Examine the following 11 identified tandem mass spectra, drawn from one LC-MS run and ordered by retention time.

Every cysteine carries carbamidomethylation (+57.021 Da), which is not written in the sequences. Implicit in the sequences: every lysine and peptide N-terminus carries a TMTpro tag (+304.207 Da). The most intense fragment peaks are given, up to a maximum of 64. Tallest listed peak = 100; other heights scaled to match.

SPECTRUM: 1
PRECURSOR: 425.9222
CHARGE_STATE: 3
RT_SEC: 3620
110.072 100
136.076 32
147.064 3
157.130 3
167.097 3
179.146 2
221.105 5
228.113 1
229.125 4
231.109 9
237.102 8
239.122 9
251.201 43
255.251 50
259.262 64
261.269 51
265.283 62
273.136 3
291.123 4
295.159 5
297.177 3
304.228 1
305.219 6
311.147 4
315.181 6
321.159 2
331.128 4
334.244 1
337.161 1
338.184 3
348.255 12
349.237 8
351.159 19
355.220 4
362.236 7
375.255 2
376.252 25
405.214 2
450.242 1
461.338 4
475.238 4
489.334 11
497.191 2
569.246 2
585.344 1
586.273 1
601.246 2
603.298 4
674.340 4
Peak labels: 338.184 = y2, 475.238 = y3, 603.298 = y4, 674.340 = y5, 376.252 = b1, 489.334 = b2, 321.159 = y2-NH3, 586.273 = y4-NH3, 348.255 = a1, 461.338 = a2, 337.161 = internal AQH, 450.242 = internal LAQH, 110.072 = Imm-H, 136.076 = Imm-Y
Plausible peptides:
#1 ALLAQHYR - confident

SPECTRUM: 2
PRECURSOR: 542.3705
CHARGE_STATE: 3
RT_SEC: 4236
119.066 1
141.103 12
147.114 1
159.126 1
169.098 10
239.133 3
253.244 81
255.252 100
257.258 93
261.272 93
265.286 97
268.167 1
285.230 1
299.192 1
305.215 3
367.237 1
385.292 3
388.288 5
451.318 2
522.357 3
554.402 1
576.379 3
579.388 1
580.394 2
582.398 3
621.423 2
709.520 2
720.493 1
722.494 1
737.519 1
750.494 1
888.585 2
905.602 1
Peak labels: 451.318 = y1, 522.357 = y2, 621.423 = y3, 720.493 = y4, 888.585 = y6, 737.519 = b1, 905.602 = b3, 579.388 = b6-NH3^2, 709.520 = a1, 305.215 = whole tag
Plausible peptides:
#1 KPAVVAK - fairly confident

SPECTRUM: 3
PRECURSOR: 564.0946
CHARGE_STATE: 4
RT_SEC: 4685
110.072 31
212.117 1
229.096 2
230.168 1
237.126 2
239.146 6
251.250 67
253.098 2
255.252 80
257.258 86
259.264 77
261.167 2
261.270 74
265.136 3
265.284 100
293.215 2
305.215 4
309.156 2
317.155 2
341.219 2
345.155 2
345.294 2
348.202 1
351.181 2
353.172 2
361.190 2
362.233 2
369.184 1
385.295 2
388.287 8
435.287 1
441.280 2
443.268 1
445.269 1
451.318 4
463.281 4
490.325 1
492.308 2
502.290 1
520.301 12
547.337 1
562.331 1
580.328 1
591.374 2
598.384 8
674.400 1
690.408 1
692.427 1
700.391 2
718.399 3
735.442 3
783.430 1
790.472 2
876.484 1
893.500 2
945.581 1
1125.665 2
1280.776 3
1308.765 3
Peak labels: 451.318 = y1, 598.384 = y2, 735.442 = y3, 945.581 = y5, 362.233 = b1, 463.281 = b2, 520.301 = b3, 718.399 = b5, 1308.765 = b8, 445.269 = b2-H2O, 502.290 = b3-H2O, 700.391 = b5-H2O, 893.500 = b12-NH3^2, 435.287 = a2, 492.308 = a3, 690.408 = a5, 1280.776 = a8, 110.072 = Imm-H, 305.215 = whole tag
Plausible peptides:
#1 GTGPTTGKPLHFK - fairly confident

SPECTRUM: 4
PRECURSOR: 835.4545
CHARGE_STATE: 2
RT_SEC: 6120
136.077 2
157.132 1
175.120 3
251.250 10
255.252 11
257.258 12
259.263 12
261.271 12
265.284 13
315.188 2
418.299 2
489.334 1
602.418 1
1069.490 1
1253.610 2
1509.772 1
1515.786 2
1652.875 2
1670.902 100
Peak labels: 175.120 = y1, 418.299 = b1, 489.334 = b2, 602.418 = b3, 136.077 = Imm-Y
Plausible peptides:
#1 IAICGAISQYNR - fairly confident

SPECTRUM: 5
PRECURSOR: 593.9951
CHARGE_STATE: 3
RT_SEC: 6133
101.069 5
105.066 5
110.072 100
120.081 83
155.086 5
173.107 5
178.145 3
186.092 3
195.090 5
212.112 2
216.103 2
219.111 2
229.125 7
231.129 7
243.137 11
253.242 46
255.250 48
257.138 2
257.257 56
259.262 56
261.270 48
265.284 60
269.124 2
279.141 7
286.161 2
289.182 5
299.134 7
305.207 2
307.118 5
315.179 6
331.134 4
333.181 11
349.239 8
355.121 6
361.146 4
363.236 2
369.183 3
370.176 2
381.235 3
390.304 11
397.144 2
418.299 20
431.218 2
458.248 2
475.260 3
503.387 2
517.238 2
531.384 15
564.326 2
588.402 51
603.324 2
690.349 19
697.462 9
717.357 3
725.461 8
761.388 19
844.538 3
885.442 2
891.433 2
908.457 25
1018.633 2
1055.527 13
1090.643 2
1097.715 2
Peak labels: 475.260 = y4, 603.324 = y5, 690.349 = y6, 761.388 = y7, 908.457 = y8, 1055.527 = y9, 418.299 = b1, 531.384 = b2, 588.402 = b3, 725.461 = b4, 363.236 = b4^2, 1090.643 = b7, 229.125 = y4-H2O^2, 891.433 = y8-NH3, 390.304 = a1, 503.387 = a2, 219.111 = internal FA, 110.072 = Imm-H, 120.081 = Imm-F
Plausible peptides:
#1 IIGHFFASQTAQR - confident

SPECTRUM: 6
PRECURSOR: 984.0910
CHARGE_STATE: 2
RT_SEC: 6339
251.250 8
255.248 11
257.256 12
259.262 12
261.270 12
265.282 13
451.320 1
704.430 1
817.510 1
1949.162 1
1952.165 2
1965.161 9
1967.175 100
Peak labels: 451.320 = y1, 704.430 = b4, 817.510 = b5, 1967.175 = p
Plausible peptides:
#1 LSQALGNTTVVQK - fairly confident

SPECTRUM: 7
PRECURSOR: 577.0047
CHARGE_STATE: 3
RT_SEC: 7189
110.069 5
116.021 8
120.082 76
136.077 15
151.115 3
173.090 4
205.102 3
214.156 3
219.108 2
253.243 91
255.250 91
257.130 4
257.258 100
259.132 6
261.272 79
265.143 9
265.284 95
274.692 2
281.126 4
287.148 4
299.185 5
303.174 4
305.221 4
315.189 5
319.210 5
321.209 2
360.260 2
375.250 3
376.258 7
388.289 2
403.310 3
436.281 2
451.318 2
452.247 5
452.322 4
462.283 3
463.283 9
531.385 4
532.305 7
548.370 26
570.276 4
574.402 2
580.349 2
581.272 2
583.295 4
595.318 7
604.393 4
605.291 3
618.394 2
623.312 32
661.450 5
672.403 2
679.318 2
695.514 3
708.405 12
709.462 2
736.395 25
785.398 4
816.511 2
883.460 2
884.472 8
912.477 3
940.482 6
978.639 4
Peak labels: 451.318 = y1, 548.370 = y2, 274.692 = y2^2, 661.450 = y3, 463.283 = b2, 623.312 = b3, 736.395 = b4, 883.460 = b5, 940.482 = b6, 595.318 = a3, 708.405 = a4, 120.082 = Imm-F
Plausible peptides:
#1 ASCLFGQLPK - confident

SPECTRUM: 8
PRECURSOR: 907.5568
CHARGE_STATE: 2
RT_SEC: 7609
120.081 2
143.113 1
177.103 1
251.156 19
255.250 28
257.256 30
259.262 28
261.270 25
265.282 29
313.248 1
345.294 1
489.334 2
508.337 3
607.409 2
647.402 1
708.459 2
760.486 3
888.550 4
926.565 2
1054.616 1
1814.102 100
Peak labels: 508.337 = y2, 607.409 = y3, 708.459 = y4, 926.565 = y6, 1054.616 = y7, 489.334 = b2, 647.402 = b4, 760.486 = b5, 888.550 = b6, 1814.102 = p, 120.081 = Imm-F
Plausible peptides:
#1 AITGIQAFTVGK - fairly confident

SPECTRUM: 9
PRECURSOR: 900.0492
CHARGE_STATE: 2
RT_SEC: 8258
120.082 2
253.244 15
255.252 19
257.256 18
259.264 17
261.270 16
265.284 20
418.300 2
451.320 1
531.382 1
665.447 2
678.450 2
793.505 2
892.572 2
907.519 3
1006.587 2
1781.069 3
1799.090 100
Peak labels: 451.320 = y1, 665.447 = y3, 793.505 = y4, 892.572 = y5, 418.300 = b1, 531.382 = b2, 678.450 = b3, 907.519 = b5, 1006.587 = b6, 1799.090 = p, 120.082 = Imm-F
Plausible peptides:
#1 LLFNDVQTLK - fairly confident

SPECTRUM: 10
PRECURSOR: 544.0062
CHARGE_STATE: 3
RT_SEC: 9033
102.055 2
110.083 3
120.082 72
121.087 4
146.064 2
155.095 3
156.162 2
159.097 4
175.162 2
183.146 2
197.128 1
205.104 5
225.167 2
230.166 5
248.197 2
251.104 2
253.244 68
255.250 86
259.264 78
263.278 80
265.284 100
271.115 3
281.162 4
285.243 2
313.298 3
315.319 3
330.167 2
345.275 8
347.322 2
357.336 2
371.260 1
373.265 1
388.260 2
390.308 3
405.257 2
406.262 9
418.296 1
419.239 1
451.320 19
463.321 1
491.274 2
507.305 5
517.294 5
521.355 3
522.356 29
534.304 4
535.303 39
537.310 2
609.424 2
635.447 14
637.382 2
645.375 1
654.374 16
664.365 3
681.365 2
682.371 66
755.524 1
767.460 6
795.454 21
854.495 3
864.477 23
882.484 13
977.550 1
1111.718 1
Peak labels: 451.320 = y1, 522.356 = y2, 635.447 = y3, 406.262 = b1, 535.303 = b2, 682.371 = b3, 795.454 = b4, 882.484 = b5, 517.294 = b2-H2O, 664.365 = b3-H2O, 864.477 = b5-H2O, 977.550 = b6-H2O, 507.305 = a2, 654.374 = a3, 767.460 = a4, 854.495 = a5, 102.055 = Imm-E, 120.082 = Imm-F, 121.087 = Imm-F M+1
Plausible peptides:
#1 TEFLSLLAK - confident

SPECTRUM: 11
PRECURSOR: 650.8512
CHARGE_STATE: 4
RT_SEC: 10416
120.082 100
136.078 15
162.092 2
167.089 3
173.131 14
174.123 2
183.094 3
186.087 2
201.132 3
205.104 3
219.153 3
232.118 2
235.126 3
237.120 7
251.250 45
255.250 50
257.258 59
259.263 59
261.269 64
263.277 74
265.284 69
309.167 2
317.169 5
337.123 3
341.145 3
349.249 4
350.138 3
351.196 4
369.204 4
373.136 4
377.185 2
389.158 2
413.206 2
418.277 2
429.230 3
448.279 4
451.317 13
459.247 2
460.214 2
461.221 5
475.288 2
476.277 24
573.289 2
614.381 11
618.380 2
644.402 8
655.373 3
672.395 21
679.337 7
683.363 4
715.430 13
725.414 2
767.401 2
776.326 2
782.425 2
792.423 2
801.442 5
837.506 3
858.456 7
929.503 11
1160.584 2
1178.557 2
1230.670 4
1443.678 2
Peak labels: 451.317 = y1, 614.381 = y2, 715.430 = y3, 476.277 = b2, 672.395 = b4, 801.442 = b5, 858.456 = b6, 929.503 = b7, 459.247 = b2-NH3, 655.373 = b4-NH3, 1160.584 = b9-NH3, 448.279 = a2, 644.402 = a4, 120.082 = Imm-F, 136.078 = Imm-Y
Plausible peptides:
#1 NGPVEGAFTVFSDFLTYK - fairly confident

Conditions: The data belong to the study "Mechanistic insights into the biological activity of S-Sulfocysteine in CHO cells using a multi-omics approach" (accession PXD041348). Organism(s): Cricetulus griseus. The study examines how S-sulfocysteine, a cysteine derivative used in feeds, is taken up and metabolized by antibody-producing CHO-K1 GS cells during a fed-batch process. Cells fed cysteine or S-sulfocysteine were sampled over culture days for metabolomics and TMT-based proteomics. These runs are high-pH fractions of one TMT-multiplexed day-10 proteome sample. Conditions of this sample: run type: fraction series; strain: CHO-K1 GS; material: cells; extract: tryptic peptides, high pH reversed-phase fraction; fraction: fraction 4. The peptides come from proteins digested with trypsin. Measurements were performed with timsTOF Pro as the instrument.